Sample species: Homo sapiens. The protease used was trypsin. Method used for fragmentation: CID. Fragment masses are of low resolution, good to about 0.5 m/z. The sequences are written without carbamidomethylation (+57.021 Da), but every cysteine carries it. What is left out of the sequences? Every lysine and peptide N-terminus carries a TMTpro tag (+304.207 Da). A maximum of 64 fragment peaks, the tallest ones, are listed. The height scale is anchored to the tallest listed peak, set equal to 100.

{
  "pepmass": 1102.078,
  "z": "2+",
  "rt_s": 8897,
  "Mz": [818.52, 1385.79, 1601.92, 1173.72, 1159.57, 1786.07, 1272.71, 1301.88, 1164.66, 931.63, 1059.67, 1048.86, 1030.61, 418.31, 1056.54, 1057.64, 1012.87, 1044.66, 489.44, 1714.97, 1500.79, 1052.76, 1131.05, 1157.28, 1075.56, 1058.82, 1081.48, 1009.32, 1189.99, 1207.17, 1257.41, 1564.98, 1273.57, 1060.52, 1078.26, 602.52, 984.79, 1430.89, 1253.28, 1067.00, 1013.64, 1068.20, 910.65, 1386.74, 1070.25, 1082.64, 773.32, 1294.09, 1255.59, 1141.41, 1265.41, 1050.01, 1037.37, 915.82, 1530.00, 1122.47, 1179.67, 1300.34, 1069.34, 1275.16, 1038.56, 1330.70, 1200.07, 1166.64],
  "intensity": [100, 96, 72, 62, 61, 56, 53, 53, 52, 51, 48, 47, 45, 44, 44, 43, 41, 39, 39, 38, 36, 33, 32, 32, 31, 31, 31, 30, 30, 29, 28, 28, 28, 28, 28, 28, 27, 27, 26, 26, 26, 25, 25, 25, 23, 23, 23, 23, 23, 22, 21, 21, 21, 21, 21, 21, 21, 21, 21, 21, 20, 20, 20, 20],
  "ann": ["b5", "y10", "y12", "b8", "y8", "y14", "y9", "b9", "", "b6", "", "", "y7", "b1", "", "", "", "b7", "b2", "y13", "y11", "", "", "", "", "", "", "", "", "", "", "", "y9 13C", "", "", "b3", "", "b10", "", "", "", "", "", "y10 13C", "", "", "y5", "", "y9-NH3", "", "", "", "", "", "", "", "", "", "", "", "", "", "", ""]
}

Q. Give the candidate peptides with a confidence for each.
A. LALTDILEQEQCFYR (secure, 99%)

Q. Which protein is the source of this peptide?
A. Transcription initiation factor TFIID subunit 2 (TAF2, Q6P1X5), residues 679 to 693.